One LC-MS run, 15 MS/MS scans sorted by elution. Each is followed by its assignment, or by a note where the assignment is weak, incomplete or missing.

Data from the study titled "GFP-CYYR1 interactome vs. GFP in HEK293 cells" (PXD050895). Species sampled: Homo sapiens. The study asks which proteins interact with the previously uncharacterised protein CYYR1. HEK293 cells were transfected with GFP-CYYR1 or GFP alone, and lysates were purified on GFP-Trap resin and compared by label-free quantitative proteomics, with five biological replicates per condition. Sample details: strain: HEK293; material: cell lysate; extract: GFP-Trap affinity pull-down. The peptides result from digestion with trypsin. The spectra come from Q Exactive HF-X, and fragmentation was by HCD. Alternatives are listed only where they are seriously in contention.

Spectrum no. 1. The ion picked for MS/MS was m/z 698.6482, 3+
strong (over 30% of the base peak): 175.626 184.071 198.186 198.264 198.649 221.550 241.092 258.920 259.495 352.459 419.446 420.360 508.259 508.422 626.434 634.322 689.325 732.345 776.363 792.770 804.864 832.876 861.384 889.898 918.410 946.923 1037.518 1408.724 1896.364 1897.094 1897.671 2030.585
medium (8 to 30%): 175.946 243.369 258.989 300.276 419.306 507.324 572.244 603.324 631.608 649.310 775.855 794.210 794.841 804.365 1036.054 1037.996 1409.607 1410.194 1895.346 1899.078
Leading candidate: not identified

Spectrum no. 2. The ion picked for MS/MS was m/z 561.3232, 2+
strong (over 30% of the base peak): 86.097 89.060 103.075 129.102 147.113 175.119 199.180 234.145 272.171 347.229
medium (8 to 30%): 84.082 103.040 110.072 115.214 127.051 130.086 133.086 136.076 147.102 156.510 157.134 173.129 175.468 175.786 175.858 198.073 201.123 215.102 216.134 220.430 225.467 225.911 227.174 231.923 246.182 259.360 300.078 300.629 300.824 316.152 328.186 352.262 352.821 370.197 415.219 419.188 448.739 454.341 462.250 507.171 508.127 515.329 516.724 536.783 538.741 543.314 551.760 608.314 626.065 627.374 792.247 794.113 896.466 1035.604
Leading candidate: no confident match

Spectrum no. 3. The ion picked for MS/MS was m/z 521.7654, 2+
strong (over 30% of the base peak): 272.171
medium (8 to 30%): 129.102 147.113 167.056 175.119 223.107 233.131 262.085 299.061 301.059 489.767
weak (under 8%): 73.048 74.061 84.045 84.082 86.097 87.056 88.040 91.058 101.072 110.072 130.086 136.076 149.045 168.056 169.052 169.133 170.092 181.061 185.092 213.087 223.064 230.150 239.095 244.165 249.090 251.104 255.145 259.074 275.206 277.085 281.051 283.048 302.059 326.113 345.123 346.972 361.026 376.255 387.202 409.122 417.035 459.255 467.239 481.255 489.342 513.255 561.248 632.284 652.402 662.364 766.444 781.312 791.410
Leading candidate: no peptide assigned

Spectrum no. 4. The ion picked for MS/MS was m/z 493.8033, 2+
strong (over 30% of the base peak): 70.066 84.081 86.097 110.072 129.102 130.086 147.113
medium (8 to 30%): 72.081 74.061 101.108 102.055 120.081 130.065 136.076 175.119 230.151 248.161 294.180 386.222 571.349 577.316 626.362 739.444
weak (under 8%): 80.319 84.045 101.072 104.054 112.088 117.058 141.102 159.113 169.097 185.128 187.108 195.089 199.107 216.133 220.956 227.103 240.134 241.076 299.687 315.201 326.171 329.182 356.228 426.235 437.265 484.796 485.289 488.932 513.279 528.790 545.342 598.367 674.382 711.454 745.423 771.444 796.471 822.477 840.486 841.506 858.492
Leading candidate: INRELLTK
Conf.: 80%
Other contenders: none found
Assigned peaks:
m/z 147.113: y1+
m/z 248.161: y2+
m/z 437.265: y7++
m/z 513.279: b4+
m/z 626.362: b5+
m/z 739.444: b6+
m/z 840.486: b7+
m/z 129.102: y1-H2O+
m/z 130.086: y1-NH3+
m/z 230.151: y2-H2O+
m/z 822.477: b7-H2O+
m/z 598.367: a5+
m/z 711.454: a6+
m/z 484.796: prec-H2O++
m/z 485.289: prec-NH3++
m/z 74.061: T immonium
m/z 84.045: E-H2O immonium
m/z 84.081: K-NH3 immonium
m/z 86.097: L/I immonium
m/z 101.108: K immonium
m/z 102.055: E immonium
m/z 112.088: R-NH3 immonium

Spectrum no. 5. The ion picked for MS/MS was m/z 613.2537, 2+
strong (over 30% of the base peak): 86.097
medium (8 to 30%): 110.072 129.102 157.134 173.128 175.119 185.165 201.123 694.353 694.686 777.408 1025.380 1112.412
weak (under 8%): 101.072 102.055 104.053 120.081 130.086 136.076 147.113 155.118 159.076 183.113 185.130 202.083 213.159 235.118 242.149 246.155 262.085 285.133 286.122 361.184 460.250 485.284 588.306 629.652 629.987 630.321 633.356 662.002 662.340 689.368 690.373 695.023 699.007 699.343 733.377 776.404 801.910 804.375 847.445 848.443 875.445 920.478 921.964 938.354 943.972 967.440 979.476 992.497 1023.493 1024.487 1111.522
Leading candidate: SICDPTCMNGGK
Conf.: 30%
Other contenders: none found
Assigned peaks:
m/z 147.113: y1+
m/z 1025.380: y10+
m/z 201.123: b2+
m/z 129.102: y1-H2O+
m/z 130.086: y1-NH3+
m/z 183.113: b2-H2O+
m/z 286.122: b3-H2O+
m/z 173.128: a2+
m/z 86.097: L/I immonium
m/z 104.053: M immonium

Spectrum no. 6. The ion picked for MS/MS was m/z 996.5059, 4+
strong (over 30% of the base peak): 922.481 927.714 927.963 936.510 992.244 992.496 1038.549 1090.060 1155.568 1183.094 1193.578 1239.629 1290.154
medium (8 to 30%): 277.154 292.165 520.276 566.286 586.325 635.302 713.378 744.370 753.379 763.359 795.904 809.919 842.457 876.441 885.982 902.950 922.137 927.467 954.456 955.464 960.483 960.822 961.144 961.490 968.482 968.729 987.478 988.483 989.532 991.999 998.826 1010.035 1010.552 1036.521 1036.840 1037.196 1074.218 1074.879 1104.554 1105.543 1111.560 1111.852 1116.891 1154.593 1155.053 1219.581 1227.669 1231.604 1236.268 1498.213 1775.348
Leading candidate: LYKDDQLLDDGKTLGECGFTSQTARPQAPATVGLAFR
Conf.: 99%
Other contenders: none found
Elemental formula: C174H276N48O57S | Explained intensity: 68% | Source protein: Elongin-B (ELOB, Q15370)
Assigned peaks:
m/z 1227.669: y12+
m/z 842.457: y16++
m/z 885.982: y17++
m/z 936.510: y18++
m/z 1010.035: y19++
m/z 1038.549: y20++
m/z 1090.060: y21++
m/z 1183.094: y23++
m/z 1239.629: y24++
m/z 1290.154: y25++
m/z 922.137: y27+++
m/z 960.483: y28+++
m/z 998.826: y29+++
m/z 1036.521: y30+++
m/z 1074.218: y31+++
m/z 1116.891: y32+++
m/z 1193.578: y34+++
m/z 927.467: y35++++
m/z 277.154: b2+
m/z 520.276: b4+
m/z 635.302: b5+
m/z 763.359: b6+
m/z 876.441: b7+
m/z 989.532: b8+
m/z 1104.554: b9+
m/z 1219.581: b10+
m/z 753.379: b13++
m/z 809.919: b14++
m/z 902.950: b16++
m/z 954.456: b17++
m/z 744.370: b13-H2O++
m/z 991.999: prec-H2O++++
m/z 992.244: prec-NH3++++
m/z 292.165: int YK
m/z 927.714: y35++++ iso1
m/z 927.963: y35++++ iso2
m/z 960.822: y28+++ iso1
m/z 992.496: prec-NH3++++ iso1

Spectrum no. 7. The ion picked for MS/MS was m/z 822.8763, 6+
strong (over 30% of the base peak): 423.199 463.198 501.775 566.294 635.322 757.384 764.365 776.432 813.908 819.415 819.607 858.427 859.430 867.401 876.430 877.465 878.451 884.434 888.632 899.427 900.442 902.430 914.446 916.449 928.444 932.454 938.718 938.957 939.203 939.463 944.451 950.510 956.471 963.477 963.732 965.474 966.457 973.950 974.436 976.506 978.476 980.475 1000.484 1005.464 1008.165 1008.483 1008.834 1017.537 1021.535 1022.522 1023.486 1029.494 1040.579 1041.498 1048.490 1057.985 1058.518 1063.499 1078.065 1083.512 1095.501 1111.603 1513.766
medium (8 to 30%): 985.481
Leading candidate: none found

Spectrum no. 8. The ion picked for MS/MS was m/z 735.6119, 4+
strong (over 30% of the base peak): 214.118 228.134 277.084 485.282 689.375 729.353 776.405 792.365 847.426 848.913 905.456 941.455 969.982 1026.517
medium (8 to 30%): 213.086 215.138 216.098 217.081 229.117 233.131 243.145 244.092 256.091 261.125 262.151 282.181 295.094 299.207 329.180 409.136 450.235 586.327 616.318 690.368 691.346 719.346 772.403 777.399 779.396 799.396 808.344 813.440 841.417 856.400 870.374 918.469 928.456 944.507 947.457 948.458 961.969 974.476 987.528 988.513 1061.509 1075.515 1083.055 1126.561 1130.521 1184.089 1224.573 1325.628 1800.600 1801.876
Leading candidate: MEGDLNDLELQLGHATRQATEAQAATR
Conf.: 70%
Other contenders: none found
Assigned peaks:
m/z 847.426: y8+
m/z 918.469: y9+
m/z 905.456: y17++
m/z 1026.517: y19++
m/z 1083.055: y20++
m/z 1130.521: b10+
m/z 947.457: b17++
m/z 841.417: b23+++
m/z 729.353: y7-NH3+
m/z 870.374: b8-H2O+

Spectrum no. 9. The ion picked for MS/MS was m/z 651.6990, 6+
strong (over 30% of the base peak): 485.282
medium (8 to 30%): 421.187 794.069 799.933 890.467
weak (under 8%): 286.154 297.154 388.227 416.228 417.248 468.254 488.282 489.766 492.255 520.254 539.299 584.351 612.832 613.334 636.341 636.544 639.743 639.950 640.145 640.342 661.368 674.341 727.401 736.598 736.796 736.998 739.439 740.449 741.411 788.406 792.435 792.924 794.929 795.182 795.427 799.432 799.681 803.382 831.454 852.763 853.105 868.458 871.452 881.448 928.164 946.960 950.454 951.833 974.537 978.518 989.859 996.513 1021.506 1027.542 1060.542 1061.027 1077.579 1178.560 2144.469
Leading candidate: unassigned

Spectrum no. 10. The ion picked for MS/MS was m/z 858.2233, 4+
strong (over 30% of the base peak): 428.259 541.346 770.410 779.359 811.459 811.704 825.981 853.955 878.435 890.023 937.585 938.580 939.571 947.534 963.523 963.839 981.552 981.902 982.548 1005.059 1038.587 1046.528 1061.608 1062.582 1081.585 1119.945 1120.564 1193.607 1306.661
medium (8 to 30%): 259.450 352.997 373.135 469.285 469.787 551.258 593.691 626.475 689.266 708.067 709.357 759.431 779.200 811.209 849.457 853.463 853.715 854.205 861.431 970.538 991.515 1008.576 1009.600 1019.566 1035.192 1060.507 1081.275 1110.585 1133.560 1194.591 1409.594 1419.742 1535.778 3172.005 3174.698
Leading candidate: no reliable match

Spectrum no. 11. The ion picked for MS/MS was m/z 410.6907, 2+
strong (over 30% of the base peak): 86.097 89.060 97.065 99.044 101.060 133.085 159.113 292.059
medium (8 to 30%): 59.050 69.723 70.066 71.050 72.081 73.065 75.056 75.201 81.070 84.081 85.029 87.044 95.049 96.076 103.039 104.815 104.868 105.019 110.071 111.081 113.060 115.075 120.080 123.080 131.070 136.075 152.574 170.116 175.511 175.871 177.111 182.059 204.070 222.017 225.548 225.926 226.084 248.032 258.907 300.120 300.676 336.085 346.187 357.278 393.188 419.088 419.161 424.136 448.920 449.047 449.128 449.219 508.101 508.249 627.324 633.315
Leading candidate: unidentified

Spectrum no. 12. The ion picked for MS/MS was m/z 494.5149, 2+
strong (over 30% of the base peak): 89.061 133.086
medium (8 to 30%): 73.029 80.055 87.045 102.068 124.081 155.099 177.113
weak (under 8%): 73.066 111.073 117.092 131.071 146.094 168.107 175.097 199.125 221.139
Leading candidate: no confident match

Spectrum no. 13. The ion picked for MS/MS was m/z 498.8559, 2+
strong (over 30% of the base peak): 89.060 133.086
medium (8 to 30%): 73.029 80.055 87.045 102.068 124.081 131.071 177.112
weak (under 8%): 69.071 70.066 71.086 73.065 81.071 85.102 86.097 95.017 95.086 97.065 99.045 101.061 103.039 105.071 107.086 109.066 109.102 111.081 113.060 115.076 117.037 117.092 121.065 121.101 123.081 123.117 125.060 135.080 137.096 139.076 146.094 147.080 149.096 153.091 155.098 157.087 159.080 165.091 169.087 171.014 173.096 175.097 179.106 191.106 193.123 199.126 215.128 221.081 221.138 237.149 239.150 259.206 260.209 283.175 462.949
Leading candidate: unknown

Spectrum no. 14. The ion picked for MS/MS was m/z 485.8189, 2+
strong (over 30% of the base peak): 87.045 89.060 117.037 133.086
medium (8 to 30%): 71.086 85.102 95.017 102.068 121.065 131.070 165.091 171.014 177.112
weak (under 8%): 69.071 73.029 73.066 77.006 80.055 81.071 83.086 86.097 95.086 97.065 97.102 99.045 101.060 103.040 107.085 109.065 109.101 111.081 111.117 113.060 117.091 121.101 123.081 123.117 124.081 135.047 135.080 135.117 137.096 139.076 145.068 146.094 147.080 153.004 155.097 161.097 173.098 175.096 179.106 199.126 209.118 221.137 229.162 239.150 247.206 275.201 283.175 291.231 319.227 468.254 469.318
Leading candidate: unknown

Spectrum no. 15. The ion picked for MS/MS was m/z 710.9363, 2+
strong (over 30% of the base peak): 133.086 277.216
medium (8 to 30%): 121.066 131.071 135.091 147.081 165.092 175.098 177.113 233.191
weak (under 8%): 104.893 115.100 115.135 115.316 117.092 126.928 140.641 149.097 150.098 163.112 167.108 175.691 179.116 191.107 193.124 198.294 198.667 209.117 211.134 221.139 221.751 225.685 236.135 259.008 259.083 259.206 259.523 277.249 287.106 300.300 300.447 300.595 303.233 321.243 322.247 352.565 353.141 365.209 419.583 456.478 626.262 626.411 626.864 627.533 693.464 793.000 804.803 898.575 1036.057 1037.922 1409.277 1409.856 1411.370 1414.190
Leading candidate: no reliable match